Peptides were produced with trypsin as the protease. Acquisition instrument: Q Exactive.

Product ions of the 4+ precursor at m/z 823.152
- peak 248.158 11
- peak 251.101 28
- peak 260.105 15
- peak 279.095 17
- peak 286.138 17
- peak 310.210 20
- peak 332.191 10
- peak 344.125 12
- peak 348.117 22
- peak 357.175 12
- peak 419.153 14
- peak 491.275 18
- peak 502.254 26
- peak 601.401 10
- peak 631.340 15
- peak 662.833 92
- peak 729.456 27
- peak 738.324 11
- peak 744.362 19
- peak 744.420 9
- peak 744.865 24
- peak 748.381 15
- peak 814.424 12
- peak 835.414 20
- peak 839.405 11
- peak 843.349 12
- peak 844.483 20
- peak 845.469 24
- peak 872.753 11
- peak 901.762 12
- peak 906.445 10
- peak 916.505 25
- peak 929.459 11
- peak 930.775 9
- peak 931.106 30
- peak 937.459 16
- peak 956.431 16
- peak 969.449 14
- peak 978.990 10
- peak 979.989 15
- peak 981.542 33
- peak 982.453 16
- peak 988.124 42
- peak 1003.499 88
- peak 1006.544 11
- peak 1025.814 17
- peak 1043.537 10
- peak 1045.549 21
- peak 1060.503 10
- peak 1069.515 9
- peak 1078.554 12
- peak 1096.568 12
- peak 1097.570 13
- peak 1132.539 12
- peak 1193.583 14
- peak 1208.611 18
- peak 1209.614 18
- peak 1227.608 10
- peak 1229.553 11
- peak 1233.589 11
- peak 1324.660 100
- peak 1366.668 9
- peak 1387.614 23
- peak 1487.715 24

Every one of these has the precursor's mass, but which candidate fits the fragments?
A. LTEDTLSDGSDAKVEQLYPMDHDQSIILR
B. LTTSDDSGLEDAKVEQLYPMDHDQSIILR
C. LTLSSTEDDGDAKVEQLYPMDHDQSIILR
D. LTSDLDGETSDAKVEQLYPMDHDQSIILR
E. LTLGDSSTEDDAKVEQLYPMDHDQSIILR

E, which is LTLGDSSTEDDAKVEQLYPMDHDQSIILR.

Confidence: 99%
Marked peaks: 286.138 [LGD internal], 310.210 [b3-H2O], 344.125 [PMD internal], 357.175 [VEQ internal], 491.275 [y8²⁺], 601.401 [y5], 662.833 [y11²⁺], 729.456 [y6], 744.362 [y12²⁺], 744.865 [y12²⁺ isotope], 844.483 [y7], 872.753 [y22³⁺], 901.762 [y23³⁺], 929.459 [y15²⁺], 930.775 [y24³⁺], 978.990 [y16²⁺], 981.542 [y8], 988.124 [y26³⁺], 1025.814 [y27³⁺], 1078.554 [y18²⁺], 1096.568 [y9], 1097.570 [y9 isotope], 1193.583 [y20²⁺], 1227.608 [y10], 1324.660 [y11], 1487.715 [y12]